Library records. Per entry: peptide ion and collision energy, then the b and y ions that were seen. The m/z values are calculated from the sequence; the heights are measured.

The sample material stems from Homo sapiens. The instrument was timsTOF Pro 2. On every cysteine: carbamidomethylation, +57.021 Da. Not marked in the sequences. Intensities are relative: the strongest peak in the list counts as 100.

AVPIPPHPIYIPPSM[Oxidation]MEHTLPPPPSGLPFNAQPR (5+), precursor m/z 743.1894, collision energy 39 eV
picco 400.230 int. 28 "y3"
picco 471.267 int. 65 "y4"
picco 585.310 int. 42 "y5"
picco 640.841 int. 41 "y12++"
picco 732.379 int. 57 "y6"
picco 737.894 int. 38 "y14++"
picco 829.432 int. 100 "y7"
picco 942.516 int. 40 "y8"
picco 999.537 int. 54 "y9"
picco 1012.510 int. 73 "b18++"
picco 1086.569 int. 57 "y10"
picco 1183.622 int. 55 "y11"

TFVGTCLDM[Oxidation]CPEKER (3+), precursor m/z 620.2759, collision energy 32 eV
picco 249.123 int. 46 "b2"
picco 304.162 int. 49 "y2"
picco 348.192 int. 19 "b3"
picco 432.257 int. 38 "y3"
picco 540.726 int. 54 "y8++"
picco 597.268 int. 47 "y9++"
picco 658.352 int. 37 "y5"
picco 677.283 int. 64 "y10++"
picco 727.807 int. 66 "y11++"
picco 756.318 int. 100 "y12++"
picco 805.852 int. 61 "y13++"
picco 818.383 int. 30 "y6"
picco 879.386 int. 36 "y14++"
picco 965.418 int. 31 "y7"
picco 1080.445 int. 72 "y8"

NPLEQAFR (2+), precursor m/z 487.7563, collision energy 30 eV
picco 325.187 int. 100 "b3"
picco 393.224 int. 49 "y3"
picco 521.283 int. 42 "y4"
picco 650.326 int. 89 "y5"
picco 763.410 int. 49 "y6"
picco 860.462 int. 18 "y7"

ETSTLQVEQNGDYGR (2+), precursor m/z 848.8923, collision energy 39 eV
picco 419.177 int. 78 "b4"
picco 510.231 int. 100 "y4"
picco 532.261 int. 50 "b5"
picco 567.252 int. 56 "y5"
picco 660.320 int. 92 "b6"
picco 681.295 int. 78 "y6"
picco 759.388 int. 62 "b7"
picco 809.354 int. 69 "y7"
picco 938.396 int. 60 "y8"
picco 1016.490 int. 83 "b9"
picco 1037.465 int. 56 "y9"
picco 1130.532 int. 50 "b10"
picco 1165.523 int. 46 "y10"
picco 1278.607 int. 22 "y11"
picco 1302.581 int. 43 "b12"

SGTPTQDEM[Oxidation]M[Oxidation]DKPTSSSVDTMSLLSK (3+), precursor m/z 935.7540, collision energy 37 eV
picco 246.108 int. 71 "b3"
picco 347.229 int. 68 "y3"
picco 687.294 int. 40 "b7"
picco 726.866 int. 100 "y14++"
picco 779.433 int. 67 "y7"
picco 816.337 int. 51 "b8"
picco 906.867 int. 86 "b17++"
picco 993.529 int. 45 "y9"
picco 1181.527 int. 21 "y21++"
picco 1232.050 int. 41 "y22++"
picco 1280.577 int. 47 "y23++"

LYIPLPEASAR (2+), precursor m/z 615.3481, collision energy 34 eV
picco 277.155 int. 86 "b2"
picco 487.292 int. 60 "b4"
picco 630.321 int. 99 "y6"
picco 743.405 int. 71 "y7"
picco 840.457 int. 100 "y8"
picco 953.541 int. 30 "y9"

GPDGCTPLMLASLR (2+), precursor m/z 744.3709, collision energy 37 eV
picco 270.108 int. 35 "b3"
picco 327.130 int. 40 "b4"
picco 375.235 int. 29 "y3"
picco 446.272 int. 21 "y4"
picco 487.161 int. 25 "b5"
picco 559.356 int. 42 "y5"
picco 588.208 int. 94 "b6"
picco 685.261 int. 12 "b7"
picco 690.397 int. 37 "y6"
picco 798.345 int. 21 "b8"
picco 803.481 int. 10 "y7"
picco 900.534 int. 100 "y8"
picco 929.386 int. 13 "b9"
picco 1001.581 int. 34 "y9"
picco 1042.470 int. 24 "b10"
picco 1113.507 int. 13 "b11"
picco 1161.612 int. 10 "y10"
picco 1218.633 int. 6 "y11"
picco 1313.623 int. 10 "b13"
picco 1333.660 int. 16 "y12"